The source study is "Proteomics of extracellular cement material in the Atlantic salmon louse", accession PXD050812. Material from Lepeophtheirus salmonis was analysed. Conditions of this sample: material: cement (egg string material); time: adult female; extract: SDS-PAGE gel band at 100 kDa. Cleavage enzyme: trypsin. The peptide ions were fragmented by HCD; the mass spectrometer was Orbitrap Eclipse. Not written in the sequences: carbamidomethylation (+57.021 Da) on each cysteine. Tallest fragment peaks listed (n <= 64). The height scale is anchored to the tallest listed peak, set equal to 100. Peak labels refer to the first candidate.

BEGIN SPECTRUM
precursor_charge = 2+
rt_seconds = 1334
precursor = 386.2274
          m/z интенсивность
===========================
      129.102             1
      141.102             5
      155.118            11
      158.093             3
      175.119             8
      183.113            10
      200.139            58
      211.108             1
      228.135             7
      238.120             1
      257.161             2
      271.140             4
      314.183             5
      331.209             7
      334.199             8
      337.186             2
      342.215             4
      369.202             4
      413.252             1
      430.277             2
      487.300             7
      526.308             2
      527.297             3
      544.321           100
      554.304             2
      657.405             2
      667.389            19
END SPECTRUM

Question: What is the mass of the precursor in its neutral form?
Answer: Take the m/z, subtract 1.00728, multiply what remains by 2, and you get 770.440 Da.

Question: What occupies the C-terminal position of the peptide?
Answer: R = arginine.

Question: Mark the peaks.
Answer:
175.119,y1
331.209,y3
430.277,y4
487.300,y5
544.321,y6
657.405,y7
228.135,b2
158.093,y1-NH3
314.183,y3-NH3
413.252,y4-NH3
527.297,y6-NH3
211.108,b2-NH3
200.139,a2
257.161,a3
271.140,int(GGVG)

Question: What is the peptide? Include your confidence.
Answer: NIGGVGVR - firm

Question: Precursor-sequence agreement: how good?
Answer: From the calculated m/z, 386.2272, an error of +0.5 ppm follows.

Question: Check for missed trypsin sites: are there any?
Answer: Zero missed sites.